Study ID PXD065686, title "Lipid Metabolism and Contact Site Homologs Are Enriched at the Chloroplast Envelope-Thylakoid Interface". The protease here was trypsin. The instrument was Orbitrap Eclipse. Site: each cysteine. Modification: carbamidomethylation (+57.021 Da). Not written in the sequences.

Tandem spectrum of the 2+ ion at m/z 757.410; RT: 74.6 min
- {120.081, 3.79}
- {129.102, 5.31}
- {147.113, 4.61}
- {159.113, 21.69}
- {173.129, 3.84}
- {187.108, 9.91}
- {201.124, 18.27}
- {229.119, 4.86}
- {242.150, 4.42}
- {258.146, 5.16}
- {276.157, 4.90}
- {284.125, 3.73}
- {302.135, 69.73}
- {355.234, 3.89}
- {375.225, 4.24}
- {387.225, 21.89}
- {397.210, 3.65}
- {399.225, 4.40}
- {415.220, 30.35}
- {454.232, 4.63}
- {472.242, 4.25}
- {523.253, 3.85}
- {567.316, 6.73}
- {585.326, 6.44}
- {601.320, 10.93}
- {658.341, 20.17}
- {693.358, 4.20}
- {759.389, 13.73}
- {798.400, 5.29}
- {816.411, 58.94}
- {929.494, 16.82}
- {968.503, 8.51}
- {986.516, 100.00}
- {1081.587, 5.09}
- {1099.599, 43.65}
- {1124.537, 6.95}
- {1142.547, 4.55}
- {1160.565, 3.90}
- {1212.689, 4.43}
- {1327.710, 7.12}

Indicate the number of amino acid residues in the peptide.
15 amino acid residues.

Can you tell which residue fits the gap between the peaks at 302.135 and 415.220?
Peak-to-peak difference 113.085; matches leucine or isoleucine (L/I), residue mass 113.084.

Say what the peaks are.
147.113 y1 +K; 276.157 y2 +E; 375.225 y3 +V; 601.320 y5 +PE; 658.341 y6 +G; 759.389 y7 +T; 816.411 y8 +G; 929.494 y9 +L; 986.516 y10 +G; 1099.599 y11 +I; 1212.689 y12 +I; 1327.710 y13 +D; 187.108 b2 +SV; 302.135 b3 +D; 415.220 b4 +I; 585.326 b6 +IG; 129.102 y1-H2O; 258.146 y2-H2O; 798.400 y8-H2O; 968.503 y10-H2O; 1081.587 y11-H2O; 284.125 b3-H2O; 397.210 b4-H2O; 567.316 b6-H2O; 159.113 a2; 387.225 a4; 201.124 internal DI-CO; 229.119 internal DI; 399.225 internal DIIG

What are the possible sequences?
SVDIIGLGTGPEVEK
P(correct): 99%
Not ruled out: none

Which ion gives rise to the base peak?
m/z 986.516, ion y10, the last 10 residues (GLGTGPEVEK), charge 1+.

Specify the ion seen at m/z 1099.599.
The ion y11 gives the peak at m/z 1099.599; it corresponds to the last 11 residues (IGLGTGPEVEK), charge 1+.

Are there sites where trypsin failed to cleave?
There are none.

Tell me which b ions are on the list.
b2, b3, b4 and b6.